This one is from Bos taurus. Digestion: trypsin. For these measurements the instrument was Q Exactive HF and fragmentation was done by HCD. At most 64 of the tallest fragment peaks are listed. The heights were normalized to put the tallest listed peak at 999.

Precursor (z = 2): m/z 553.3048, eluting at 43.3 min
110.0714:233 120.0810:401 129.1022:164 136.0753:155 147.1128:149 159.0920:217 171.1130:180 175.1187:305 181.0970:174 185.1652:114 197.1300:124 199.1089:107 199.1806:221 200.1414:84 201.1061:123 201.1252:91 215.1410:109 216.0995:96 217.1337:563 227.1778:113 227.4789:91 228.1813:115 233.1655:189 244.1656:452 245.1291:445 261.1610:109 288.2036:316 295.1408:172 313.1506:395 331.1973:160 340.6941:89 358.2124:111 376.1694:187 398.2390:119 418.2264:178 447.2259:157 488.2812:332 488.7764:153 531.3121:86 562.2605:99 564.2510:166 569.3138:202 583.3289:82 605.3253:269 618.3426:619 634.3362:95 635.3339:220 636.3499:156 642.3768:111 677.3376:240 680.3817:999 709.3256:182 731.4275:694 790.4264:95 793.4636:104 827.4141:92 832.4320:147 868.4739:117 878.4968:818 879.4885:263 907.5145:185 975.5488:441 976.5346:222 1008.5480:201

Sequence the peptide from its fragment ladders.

A neutral mass of 1104.595 Da follows from the precursor at m/z 553.3048 with charge 2+.

y ladder from the C-terminus, baseline water + proton = 19.018:
y1 175.1187: +156.1009 = R
y ion 583.3289: +408.2102 = a gap of unknown composition
y ion 680.3817: +97.0528 = P
y ion 793.4636: +113.0819 = L/I
y ion 907.5145: +114.0509 = N
y ion 1008.5480: +101.0335 = T
Beyond the last y ion, up to the whole peptide (MH+): 97.05 = P

Start at 1.007 (a proton) and follow the b series from the N-terminus:
b2 199.1089: +198.1016 = maybe P + T; order not shown
b3 313.1506: +114.0417 = N

Sequence with mass gaps: PTNLP(408.2102 Da)R. L stands for leucine or isoleucine, which have the same mass.

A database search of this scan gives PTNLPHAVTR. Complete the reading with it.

408.2102 = HAVT (calculated 408.212)
Calculated mass 1104.604 Da; observed 1104.595 Da.

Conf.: 99%
Assigned peaks: y6 (680.38), b3 (313.15), y1 (175.12), imm(H) (110.07), y9 (1008.55), y8 (907.51), a2 (171.11), b2-H2O (181.10), b3-H2O (295.14), y3-NH3 (358.21), b2 (199.11), y7 (793.46), y6²⁺ (340.69), y5 (583.33)